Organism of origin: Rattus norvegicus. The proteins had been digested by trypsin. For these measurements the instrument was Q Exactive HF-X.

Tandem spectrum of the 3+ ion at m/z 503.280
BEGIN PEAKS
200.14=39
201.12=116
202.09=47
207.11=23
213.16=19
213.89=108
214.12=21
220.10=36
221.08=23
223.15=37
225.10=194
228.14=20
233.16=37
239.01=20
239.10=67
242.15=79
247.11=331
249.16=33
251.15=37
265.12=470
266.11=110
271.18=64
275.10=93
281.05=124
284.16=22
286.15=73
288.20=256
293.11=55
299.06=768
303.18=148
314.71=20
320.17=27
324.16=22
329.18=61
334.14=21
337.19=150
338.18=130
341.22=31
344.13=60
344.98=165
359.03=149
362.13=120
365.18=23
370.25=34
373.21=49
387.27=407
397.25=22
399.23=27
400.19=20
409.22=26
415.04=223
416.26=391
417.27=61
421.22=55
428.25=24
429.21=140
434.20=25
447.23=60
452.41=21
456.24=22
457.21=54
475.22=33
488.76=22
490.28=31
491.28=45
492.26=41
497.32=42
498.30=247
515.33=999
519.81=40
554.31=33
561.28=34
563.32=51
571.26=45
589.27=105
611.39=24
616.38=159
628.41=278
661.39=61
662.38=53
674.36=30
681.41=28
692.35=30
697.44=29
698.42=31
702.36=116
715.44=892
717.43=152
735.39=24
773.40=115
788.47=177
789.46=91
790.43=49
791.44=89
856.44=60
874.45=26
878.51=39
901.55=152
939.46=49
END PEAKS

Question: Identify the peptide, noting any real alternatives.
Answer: EGPVSHLATTVLQR (prob. 99%)

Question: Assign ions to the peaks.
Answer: 266.11 -> b3-H2O; 284.16 -> PVS internal; 286.15 -> y2-NH3; 303.18 -> y2; 341.22 -> VLQ internal; 365.18 -> b4-H2O; 373.21 -> ATTV internal; 399.23 -> y3-NH3; 409.22 -> SHLA internal; 416.26 -> y3; 421.22 -> PVSH internal; 497.32 -> y4-H2O; 498.30 -> y4-NH3; 515.33 -> y4; 519.81 -> y9(2+); 554.31 -> y10-H2O(2+); 563.32 -> y10(2+); 589.27 -> b6-H2O; 616.38 -> y5; 661.39 -> y12(2+); 702.36 -> b7-H2O; 717.43 -> y6; 773.40 -> b8-H2O; 788.47 -> y7; 874.45 -> b9-H2O; 901.55 -> y8

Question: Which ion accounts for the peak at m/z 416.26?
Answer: The m/z 416.26 peak is y3, meaning the last 3 residues (LQR), charge 1+.

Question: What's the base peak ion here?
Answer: The identity of the m/z 515.33 peak is y4: the last 4 residues (VLQR), charge 1+.

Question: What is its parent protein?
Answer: Microsomal triglyceride transfer protein large subunit (Mttp, D4A1W8), residues 497 to 510.

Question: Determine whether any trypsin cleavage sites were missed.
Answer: No missed sites.